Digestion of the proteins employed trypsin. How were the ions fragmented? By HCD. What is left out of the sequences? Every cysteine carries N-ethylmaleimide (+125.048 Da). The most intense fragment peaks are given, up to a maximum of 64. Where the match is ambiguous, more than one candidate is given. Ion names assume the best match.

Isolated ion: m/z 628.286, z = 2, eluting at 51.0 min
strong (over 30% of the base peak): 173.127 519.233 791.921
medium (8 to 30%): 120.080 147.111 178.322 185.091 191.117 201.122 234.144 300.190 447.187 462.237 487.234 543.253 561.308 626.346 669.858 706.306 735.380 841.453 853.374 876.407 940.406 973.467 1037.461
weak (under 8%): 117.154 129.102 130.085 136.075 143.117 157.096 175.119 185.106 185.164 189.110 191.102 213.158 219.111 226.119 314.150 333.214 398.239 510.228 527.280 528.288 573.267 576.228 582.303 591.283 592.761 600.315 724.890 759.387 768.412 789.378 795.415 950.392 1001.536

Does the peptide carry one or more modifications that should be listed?
Yes. To be listed: oxidation on M10.

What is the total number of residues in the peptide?
11 amino acid residues.

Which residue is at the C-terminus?
K = lysine.

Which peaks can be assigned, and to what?
120.080: immonium F
129.102: y1-H2O
130.085: y1-NH3
147.111: y1
157.096: int. PS-CO
185.091: int. PS
191.117: a2
219.111: b2
398.239: y4-CH4SO
447.187: int. PSFD
462.237: y4
487.234: y9-CH4SO^2
510.228: y9-H2O^2
519.233: y9^2
527.280: y5-CH4SO
573.267: y5-H2O
576.228: int. PSFDE
591.283: y5
592.761: y10^2
706.306: y6
789.378: y7-CH4SO
853.374: y7
876.407: y8-CH4SO
940.406: y8
973.467: y9-CH4SO
1037.461: y9

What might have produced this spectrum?
#1 AFPSFDEPAM(+15.99)K: 99%

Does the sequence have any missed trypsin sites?
No site was missed.

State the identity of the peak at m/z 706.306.
Ion: y6. m/z: 706.306. Corresponds to the last 6 residues (DEPAMK), charge 1+.

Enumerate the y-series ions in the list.
y1, y4, y5, y6, y7, y8, y9 and y10.